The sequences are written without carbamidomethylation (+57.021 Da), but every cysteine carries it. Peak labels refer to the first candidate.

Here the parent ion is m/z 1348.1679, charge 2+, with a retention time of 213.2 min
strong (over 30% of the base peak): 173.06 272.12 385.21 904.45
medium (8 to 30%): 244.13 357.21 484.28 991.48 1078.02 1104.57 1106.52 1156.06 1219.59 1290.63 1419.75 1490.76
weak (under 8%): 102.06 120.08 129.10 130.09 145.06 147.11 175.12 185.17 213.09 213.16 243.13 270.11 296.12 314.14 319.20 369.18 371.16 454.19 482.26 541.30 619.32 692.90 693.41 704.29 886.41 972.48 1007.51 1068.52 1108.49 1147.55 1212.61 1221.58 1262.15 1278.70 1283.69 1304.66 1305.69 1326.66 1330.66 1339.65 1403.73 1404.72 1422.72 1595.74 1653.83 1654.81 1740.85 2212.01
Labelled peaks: 147.11 (y1 +K) | 319.20 (y3 +TA) | 482.26 (y4 +Y) | 619.32 (y5 +H) | 904.45 (y8 +PST) | 991.48 (y9 +S) | 1104.57 (y10 +L) | 1219.59 (y11 +D) | 1290.63 (y12 +A) | 1403.73 (y13 +L) | 1490.76 (y14 +S) | 1653.83 (y15 +Y) | 1740.85 (y16 +S) | 1078.02 (y20²⁺) | 2212.01 (y21 +G) | 1106.52 (y21²⁺) | 1156.06 (y22²⁺ +V) | 1212.61 (y23²⁺ +I) | 1262.15 (y24²⁺ +V) | 173.06 (b1 +(carb)-E) | 272.12 (b2 +V) | 385.21 (b3 +I) | 484.28 (b4 +V) | 541.30 (b5 +G) | 129.10 (y1-H2O) | 130.09 (y1-NH3) | 1147.55 (y22-NH3²⁺) | 145.06 (a1) | 244.13 (a2) | 357.21 (a3) | 1339.65 (precursor-NH3²⁺) | 185.17 (internal-VI-CO) | 213.09 (internal-PD) | 213.16 (internal-VI) | 270.11 (internal-GPD) | 296.12 (internal-PDT-H2O) | 314.14 (internal-PDT) | 369.18 (internal-VGPD) | 371.16 (internal-GPDT) | 102.06 (Imm-E)
Leading candidate: (carb)-EVIVGPDTTSYSLADLSPSTHYTAK
Probability correct: 0.99
Modified residues: carbamylation on the N-terminus
Calculated mass: 2694.3025 Da
Neutral mass: 2694.321 Da
Residues whose order the peaks leave open: P6-T9, P18-T20, T23-A24

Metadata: The specimen is from Homo sapiens. Recorded for this sample: material: cell line; strain: KURAMOCHI. Digestion of the proteins employed trypsin. The technique used to fragment the peptides was HCD.